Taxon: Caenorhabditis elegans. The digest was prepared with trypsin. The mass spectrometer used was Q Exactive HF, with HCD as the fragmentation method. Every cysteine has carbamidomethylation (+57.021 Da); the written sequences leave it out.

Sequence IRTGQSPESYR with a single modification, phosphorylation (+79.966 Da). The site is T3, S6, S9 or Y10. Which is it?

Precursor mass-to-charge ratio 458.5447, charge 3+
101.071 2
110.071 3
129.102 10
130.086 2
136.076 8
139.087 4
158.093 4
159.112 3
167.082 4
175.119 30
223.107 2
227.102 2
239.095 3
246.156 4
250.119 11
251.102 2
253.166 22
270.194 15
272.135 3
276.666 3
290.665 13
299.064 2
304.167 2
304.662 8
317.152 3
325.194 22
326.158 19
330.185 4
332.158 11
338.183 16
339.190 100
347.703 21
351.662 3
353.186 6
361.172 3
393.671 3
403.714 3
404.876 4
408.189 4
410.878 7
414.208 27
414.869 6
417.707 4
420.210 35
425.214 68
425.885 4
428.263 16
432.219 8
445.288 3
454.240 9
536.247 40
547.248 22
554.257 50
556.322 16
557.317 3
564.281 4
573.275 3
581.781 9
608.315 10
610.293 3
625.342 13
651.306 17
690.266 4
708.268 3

Putting the modification on S6 matches b4 at 428.263 and b5 at 556.322; putting it on T3 does not. Putting the modification on S6 matches y5^2+ at 326.158, y3 at 425.214 and y4 at 554.257; putting it on S9 does not. y5^2+ at 326.158, y3 at 425.214 and y4 at 554.257 can be explained by S6 but not by Y10. S6 carries the modification: IRTGQS[Phospho]PESYR.

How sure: 99%
Assignments:
101.071 → imm. Q
136.076 → imm. Y
158.093 → y1-17
175.119 → y1
223.107 → internal SY-28
227.102 → internal PE
251.102 → internal SY
253.166 → b2-17
270.194 → b2
317.152 → y5-18^2+
326.158 → y5^2+
338.183 → y2
408.189 → y3-17
425.214 → y3
425.885 → precursor-98^3+
428.263 → b4
536.247 → y4-18
554.257 → y4
556.322 → b5
581.781 → y10-98^2+
625.342 → b6-98
651.306 → y5